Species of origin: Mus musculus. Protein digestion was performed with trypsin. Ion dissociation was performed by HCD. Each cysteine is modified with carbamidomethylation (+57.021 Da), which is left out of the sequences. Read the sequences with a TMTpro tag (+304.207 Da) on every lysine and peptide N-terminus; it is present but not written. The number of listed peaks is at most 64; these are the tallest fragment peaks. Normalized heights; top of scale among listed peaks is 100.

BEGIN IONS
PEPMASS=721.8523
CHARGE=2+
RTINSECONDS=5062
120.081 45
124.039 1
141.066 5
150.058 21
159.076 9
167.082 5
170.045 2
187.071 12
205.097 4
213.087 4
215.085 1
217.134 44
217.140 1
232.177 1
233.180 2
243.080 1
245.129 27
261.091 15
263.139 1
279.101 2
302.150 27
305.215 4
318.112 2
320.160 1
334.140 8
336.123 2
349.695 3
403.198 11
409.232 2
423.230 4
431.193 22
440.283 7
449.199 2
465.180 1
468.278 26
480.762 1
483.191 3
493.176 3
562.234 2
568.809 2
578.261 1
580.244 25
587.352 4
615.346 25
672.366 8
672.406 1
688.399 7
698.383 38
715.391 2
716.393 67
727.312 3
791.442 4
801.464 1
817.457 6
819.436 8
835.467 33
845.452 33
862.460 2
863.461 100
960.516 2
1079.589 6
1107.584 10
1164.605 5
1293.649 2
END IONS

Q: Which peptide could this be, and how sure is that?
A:
1. YFTFPFGEM, confident

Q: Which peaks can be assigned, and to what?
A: imm F at 120.081, y1 at 150.058, internal-GE-CO at 159.076, internal-GE at 187.071, internal-FG at 205.097, internal-FP-CO at 217.134, internal-FP at 245.129, y2-H2O at 261.091, y2 at 279.101, internal-PFG at 302.150, intact tag at 305.215, y3-H2O at 318.112, internal-FGE at 334.140, y3 at 336.123, internal-PFGE at 431.193, a1 at 440.283, y4-H2O at 465.180, b1 at 468.278, y4 at 483.191, y5-H2O at 562.234, y5 at 580.244, a2 at 587.352, b2 at 615.346, a3 at 688.399, b3-H2O at 698.383, b3 at 716.393, y6 at 727.312, a4 at 835.467, b4-H2O at 845.452, b4 at 863.461, b5 at 960.516, a6 at 1079.589, b6 at 1107.584, b7 at 1164.605, b8 at 1293.649

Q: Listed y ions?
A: y1, y2, y3, y4, y5 and y6.

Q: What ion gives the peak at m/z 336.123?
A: What appears at m/z 336.123 is y3, namely the last 3 residues (GEM), charge 1+.

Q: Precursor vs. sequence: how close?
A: The calculated m/z is 721.8529, so the error is -0.8 ppm.